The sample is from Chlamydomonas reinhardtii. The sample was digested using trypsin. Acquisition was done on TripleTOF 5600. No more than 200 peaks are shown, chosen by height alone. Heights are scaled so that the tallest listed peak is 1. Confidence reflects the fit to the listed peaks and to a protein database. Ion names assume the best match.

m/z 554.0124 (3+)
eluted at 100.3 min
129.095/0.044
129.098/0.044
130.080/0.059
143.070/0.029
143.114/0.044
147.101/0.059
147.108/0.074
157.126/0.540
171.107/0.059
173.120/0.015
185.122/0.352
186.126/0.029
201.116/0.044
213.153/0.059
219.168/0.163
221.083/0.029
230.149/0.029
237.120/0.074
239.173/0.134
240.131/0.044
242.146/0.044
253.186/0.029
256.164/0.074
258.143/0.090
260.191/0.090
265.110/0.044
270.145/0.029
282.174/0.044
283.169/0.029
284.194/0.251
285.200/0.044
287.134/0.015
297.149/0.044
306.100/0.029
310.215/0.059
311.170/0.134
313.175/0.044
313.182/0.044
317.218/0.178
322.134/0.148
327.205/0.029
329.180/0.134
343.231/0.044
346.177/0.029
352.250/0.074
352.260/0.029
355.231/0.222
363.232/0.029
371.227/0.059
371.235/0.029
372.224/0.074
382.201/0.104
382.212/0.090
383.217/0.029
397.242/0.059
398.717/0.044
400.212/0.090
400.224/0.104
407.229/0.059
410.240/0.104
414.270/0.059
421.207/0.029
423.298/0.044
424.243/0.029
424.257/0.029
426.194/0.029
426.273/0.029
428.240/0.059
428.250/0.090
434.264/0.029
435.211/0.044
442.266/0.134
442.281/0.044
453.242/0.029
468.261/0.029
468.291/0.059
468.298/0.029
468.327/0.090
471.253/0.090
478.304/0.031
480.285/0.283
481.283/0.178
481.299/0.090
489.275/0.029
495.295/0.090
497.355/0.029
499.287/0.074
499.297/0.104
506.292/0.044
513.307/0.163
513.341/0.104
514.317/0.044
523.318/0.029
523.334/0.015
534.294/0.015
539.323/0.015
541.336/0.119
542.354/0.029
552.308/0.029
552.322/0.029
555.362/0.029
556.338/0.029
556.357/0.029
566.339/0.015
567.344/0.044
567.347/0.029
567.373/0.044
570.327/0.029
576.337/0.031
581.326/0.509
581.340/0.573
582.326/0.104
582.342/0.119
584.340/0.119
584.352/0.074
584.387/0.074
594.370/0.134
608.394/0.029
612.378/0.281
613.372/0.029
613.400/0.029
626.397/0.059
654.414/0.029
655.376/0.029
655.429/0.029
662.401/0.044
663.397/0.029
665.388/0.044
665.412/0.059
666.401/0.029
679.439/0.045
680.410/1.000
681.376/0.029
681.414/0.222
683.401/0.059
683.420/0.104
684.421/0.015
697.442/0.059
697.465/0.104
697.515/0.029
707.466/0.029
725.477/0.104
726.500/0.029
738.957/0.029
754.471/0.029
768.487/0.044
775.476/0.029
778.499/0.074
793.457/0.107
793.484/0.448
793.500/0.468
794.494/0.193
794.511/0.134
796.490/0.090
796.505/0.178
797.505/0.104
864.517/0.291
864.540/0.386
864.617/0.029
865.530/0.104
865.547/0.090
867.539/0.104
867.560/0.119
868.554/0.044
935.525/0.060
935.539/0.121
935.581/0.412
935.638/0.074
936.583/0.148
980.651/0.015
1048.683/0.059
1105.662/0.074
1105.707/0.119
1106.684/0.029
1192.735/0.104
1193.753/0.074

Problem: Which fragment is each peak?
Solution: 317.22 = y3 +GLK, 480.29 = y4 +Y, 581.33 = y5 +T, 680.41 = y6 +V, 793.48 = y7 +I, 397.24 = y7(2+), 864.52 = y8 +A, 935.54 = y9 +A, 1105.66 = y11 +GI, 284.19 = b3 +ALV, 355.23 = b4 +A, 468.33 = b5 +L, 612.38 = b7 +SG, 796.49 = b9 +IA, 867.54 = b10 +A, 775.48 = y7-H2O, 424.24 = y8-NH3(2+), 594.37 = b7-H2O, 256.16 = int. IAA, 258.14 = int. LSG, 329.18 = int. ALSG, 371.23 = int. VALS, 421.21 = int. VTYG, 285.20 = b3 iso1, 582.33 = y5 iso1, 681.41 = y6 iso1, 794.49 = y7 iso1

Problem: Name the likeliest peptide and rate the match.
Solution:
1. ALVALSGIAAIVTYGLK: secure, 99%

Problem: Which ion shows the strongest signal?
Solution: The signal at m/z 680.410 is annotated y6: the last 6 residues (VTYGLK), charge 1+.

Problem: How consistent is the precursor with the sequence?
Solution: m/z (calc) = 554.0063; error = +11.0 ppm.